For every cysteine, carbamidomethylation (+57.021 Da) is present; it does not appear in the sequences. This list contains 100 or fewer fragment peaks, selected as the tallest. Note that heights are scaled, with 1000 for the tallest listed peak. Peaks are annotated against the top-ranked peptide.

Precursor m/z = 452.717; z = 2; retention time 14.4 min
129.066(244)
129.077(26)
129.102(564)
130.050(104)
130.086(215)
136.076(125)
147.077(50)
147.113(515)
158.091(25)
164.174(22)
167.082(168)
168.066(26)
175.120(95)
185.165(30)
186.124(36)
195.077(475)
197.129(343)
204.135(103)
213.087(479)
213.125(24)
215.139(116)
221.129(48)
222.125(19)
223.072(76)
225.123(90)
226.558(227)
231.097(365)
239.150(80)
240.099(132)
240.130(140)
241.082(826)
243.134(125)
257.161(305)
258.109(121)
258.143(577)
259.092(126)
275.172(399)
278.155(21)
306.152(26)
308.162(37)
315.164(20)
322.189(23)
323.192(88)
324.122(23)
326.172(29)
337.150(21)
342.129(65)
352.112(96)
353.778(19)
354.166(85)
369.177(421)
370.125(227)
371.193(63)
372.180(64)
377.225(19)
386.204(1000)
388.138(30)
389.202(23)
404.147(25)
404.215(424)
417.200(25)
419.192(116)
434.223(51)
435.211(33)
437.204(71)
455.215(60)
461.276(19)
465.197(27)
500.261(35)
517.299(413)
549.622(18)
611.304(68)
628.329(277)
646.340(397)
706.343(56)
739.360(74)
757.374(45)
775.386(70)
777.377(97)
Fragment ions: {"y1-H2O": 129.10, "y1-NH3": 130.09, "y1": 147.11, "internal-EI-CO": 215.14, "internal-EI-H2O": 225.12, "a2": 231.10, "internal-EQ-H2O": 240.10, "b2-H2O": 241.08, "internal-EI": 243.13, "y2-H2O": 257.16, "internal-EQ": 258.11, "y2-NH3": 258.14, "b2": 259.09, "y2": 275.17, "y5-NH3 2+": 315.16, "internal-EEI-H2O": 354.17, "b3-H2O": 370.13, "internal-IEQ": 371.19, "internal-EEI": 372.18, "y3-H2O": 386.20, "b3": 388.14, "y3": 404.22, "y4": 517.30, "y5-H2O": 628.33, "y5": 646.34, "y6-H2O": 757.37, "y6": 775.39}
Potential peptides:
#1 EEEIEQK, confident
Modified residues: none
Cleavages seen: 6 of 6
Source protein: D-glycerate permease (Ferpe_1488, H9UDG4)
Cleavage: one end was not made by the enzyme
Residues the ladder does not order: none

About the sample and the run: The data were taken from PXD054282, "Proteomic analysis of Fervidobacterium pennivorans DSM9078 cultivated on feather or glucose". Organism: Fervidobacterium pennivorans DSM 9078. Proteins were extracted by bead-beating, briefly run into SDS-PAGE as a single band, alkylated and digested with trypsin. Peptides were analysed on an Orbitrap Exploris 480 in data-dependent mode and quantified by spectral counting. Sample details: strain: DSM 9078; genome: CP003260. The peptides come from proteins digested with trypsin. The data come from Orbitrap Exploris 480.